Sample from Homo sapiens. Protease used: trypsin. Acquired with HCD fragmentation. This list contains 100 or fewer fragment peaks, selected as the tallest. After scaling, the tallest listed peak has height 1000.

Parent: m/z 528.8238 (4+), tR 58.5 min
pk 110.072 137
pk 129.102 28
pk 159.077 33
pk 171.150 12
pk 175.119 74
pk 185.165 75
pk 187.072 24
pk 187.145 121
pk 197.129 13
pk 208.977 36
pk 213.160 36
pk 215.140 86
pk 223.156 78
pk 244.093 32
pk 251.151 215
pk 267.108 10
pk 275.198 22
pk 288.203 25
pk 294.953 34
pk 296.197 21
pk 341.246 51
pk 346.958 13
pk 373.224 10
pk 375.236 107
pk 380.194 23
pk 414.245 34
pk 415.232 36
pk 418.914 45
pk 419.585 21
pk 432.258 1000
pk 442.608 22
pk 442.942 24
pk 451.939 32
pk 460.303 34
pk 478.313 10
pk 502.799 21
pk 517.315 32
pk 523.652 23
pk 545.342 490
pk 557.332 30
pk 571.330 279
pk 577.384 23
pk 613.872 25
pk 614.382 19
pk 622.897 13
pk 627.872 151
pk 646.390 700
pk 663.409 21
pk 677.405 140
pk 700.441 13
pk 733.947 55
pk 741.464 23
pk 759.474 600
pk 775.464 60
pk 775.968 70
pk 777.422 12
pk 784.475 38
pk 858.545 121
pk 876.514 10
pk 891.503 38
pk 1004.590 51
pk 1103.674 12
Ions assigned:
y1 +R 175.119
y2 +L 288.203
y3 +S 375.236
y4 +G 432.258
y5 +L 545.342
y6 +T 646.390
y7 +I 759.474
y8 +V 858.545
b2 +HL 251.151
b4 +KV 478.313
b5 +V 577.384
b9 1004.590
b9 2+ 502.799
b10 2+ +H 571.330
b11 2+ +L 627.872
b11 3+ 418.914
b12 2+ +V 677.405
b12 3+ 451.939
b13 2+ +I 733.947
b14 2+ +T 784.475
y4-H2O 414.245
y4-NH3 415.232
y7-H2O 741.464
b4-H2O 460.303
b7-NH3 2+ 373.224
b14-H2O 2+ 775.464
a2 223.156
internal LV-CO 185.165
internal IT-CO 187.145
internal IT-H2O 197.129
internal LV 213.160
internal IT 215.140
internal EH 267.108
internal IEH 380.194
imm. H 110.072
b14-H2O 2+ 13C 775.968
Ranking:
1) HLKVVGQIEHLVITLGSLR (confident, 99%)
Chemical formula: C96H166N28O25
Precursor neutral mass: 2111.266 Da
Order not shown by the fragments: H1-L2, K3-V4, G6-E9